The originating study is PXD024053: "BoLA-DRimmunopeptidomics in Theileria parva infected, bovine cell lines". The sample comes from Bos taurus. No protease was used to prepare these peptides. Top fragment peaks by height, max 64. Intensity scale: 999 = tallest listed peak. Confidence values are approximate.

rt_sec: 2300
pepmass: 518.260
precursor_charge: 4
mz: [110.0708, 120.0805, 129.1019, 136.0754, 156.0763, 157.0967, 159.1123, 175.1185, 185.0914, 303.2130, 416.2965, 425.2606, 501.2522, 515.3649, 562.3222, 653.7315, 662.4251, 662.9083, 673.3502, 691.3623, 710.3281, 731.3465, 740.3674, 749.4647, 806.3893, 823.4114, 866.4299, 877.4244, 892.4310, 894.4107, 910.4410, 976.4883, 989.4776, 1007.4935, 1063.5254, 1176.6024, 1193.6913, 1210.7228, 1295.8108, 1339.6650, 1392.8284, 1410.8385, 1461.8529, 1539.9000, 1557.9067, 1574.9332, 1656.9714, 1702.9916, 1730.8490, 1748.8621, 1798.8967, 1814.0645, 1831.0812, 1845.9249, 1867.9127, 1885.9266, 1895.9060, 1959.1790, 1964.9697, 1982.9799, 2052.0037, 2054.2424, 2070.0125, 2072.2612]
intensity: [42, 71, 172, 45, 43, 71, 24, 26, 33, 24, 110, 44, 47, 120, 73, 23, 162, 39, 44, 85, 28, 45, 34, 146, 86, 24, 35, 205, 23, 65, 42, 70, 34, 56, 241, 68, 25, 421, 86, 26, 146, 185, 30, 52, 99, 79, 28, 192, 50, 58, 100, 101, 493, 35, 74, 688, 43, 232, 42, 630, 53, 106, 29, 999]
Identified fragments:
110.0708 imm H
136.0754 imm Y
156.0763 y1
157.0967 a2
185.0914 b2
425.2606 y3
562.3222 y4
673.3502 y5-H2O
691.3623 y5
731.3465 b7
806.3893 y6
877.4244 y7
894.4107 b8
976.4883 y8
989.4776 b9-H2O
1007.4935 b9
1063.5254 y9
1176.6024 y10
1339.6650 y11
1798.8967 y15
1867.9127 y16-H2O
1885.9266 y16
1964.9697 y17-H2O
1982.9799 y17
2070.0125 precursor
Best match: SPSMRATYLSVADEHLRH (confident, 99%)
Calculated mass: 2069.0113 Da
Organism: Bos taurus
Neutral mass: 2069.011 Da
Residues whose order the peaks leave open: M4-T7, L16-R17
Further peaks fit a co-eluting peptide: LKKQILRTDNISFVLKR [z=4] - y1 175.1185, y2 303.2130, y3 416.2965, y4 515.3649, y6 749.4647, b10 1210.7228, b12 1410.8385, y12 1461.8529, b13 1557.9067, y13 1574.9332, b14 1656.9714, y14 1702.9916, y15 1831.0812, y16 1959.1790